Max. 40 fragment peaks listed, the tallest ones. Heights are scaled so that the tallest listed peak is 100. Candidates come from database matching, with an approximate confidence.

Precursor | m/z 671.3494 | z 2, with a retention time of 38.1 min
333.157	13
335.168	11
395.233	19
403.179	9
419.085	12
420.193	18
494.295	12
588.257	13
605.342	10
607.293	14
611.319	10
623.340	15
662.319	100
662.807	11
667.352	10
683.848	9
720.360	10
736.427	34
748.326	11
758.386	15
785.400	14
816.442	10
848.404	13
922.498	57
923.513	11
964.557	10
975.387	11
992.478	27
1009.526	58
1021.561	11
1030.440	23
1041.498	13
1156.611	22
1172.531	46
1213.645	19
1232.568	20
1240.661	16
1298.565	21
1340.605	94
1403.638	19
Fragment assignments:
395.233 y3
494.295 y4
623.340 y5
736.427 y6
922.498 y7
1009.526 y8
1156.611 y9
1213.645 y10
333.157 b3
420.193 b4
848.404 b7
588.257 b5-H2O
Shortlist:
1. (cam)-AGFSWIEVTFK (prob. 0.90)
PTMs: carbamidomethylation on the N-terminus; Elemental formula: C65H92N14O17; Calculated monoisotopic mass: 1340.6765 Da; Error: +5.8 ppm; Share of listed intensity explained: 34%; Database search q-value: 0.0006; From protein: Inter-alpha-trypsin inhibitor heavy chain H4 (ITIH4, Q14624); Residues: 778-788; Species: Homo sapiens; Precursor neutral mass: 1340.684 Da; Order taken from the database: T9-K11

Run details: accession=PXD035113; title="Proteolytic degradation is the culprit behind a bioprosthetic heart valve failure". The sample derives from Homo sapiens. The proteins were cleaved with trypsin. The mass spectrometer used for acquisition was maXis.